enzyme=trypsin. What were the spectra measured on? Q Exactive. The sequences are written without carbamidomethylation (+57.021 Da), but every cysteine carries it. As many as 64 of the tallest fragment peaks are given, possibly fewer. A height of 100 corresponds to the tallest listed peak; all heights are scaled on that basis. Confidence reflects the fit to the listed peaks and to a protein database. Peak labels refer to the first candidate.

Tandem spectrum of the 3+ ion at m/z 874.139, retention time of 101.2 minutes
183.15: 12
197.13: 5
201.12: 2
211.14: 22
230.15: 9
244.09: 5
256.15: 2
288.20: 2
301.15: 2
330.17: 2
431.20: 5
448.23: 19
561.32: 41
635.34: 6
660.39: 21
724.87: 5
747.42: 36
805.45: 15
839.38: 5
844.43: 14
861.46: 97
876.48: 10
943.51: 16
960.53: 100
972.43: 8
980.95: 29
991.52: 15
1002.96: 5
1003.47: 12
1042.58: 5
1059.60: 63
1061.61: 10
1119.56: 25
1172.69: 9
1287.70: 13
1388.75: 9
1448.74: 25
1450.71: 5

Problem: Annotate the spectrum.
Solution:
288.20: y(2)
448.23: y(3)
561.32: y(4)
660.39: y(5)
747.42: y(6)
861.46: y(7)
960.53: y(8)
1059.60: y(9)
1172.69: y(10)
1287.70: y(11)
1388.75: y(12)
230.15: b(2)
635.34: b(5)
805.45: b(7)
876.48: b(8)
991.52: b(9)
1119.56: b(10)
1448.74: b(13)
724.87: b(13)(2+)
431.20: y(3)-NH3
844.43: y(7)-NH3
943.51: y(8)-NH3
244.09: internal DQ
301.15: internal VNS
330.17: internal LTD

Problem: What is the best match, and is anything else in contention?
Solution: TKLYEGLADQLTDIVVNSVLCIR
Confidence in the match: 0.99